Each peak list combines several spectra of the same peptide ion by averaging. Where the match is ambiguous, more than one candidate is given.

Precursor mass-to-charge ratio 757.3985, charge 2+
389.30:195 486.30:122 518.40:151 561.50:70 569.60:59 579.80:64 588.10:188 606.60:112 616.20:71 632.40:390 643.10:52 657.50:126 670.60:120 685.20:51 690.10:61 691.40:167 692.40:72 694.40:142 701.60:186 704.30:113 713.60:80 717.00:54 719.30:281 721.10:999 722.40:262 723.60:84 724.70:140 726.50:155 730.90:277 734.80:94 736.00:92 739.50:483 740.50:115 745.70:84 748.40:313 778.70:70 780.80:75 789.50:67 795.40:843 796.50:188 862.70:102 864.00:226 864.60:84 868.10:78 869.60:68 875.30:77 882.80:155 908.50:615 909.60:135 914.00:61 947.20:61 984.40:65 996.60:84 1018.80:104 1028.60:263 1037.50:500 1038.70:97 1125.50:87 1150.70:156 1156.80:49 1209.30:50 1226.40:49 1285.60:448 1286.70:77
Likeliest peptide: LSYLEIYNETIR - 0.99
Modifications: none; Organism: Schizosaccharomyces pombe
Fragment annotation:
389.30 195 y3+
486.30 122 unassigned
518.40 151 y4+
561.50 70 unassigned
569.60 59 unassigned
579.80 64 unassigned
588.10 188 unassigned
606.60 112 unassigned
616.20 71 unassigned
632.40 390 y5+
643.10 52 unassigned
657.50 126 y10++
670.60 120 unassigned
685.20 51 unassigned
690.10 61 unassigned
691.40 167 a6+
692.40 72 unassigned
694.40 142 unassigned
701.60 186 unassigned
704.30 113 unassigned
713.60 80 unassigned
717.00 54 unassigned
719.30 281 b6+
721.10 999 unassigned
722.40 262 unassigned
723.60 84 unassigned
724.70 140 unassigned
726.50 155 unassigned
730.90 277 unassigned
734.80 94 unassigned
736.00 92 unassigned
739.50 483 unassigned
740.50 115 unassigned
745.70 84 unassigned
748.40 313 p-H2O++
778.70 70 unassigned
780.80 75 unassigned
789.50 67 unassigned
795.40 843 y6+
796.50 188 y6+ M+1
862.70 102 unassigned
864.00 226 unassigned
864.60 84 unassigned
868.10 78 unassigned
869.60 68 unassigned
875.30 77 unassigned
882.80 155 unassigned
908.50 615 y7+
909.60 135 y7+ M+1
914.00 61 unassigned
947.20 61 unassigned
984.40 65 unassigned
996.60 84 b8+
1018.80 104 unassigned
1028.60 263 unassigned
1037.50 500 y8+
1038.70 97 y8+ M+1
1125.50 87 b9+
1150.70 156 y9+
1156.80 49 unassigned
1209.30 50 unassigned
1226.40 49 unassigned
1285.60 448 unassigned
1286.70 77 unassigned

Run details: The sample material stems from Schizosaccharomyces pombe. These are CID spectra. Fragments were measured at unit resolution, so match them within 0.5 m/z.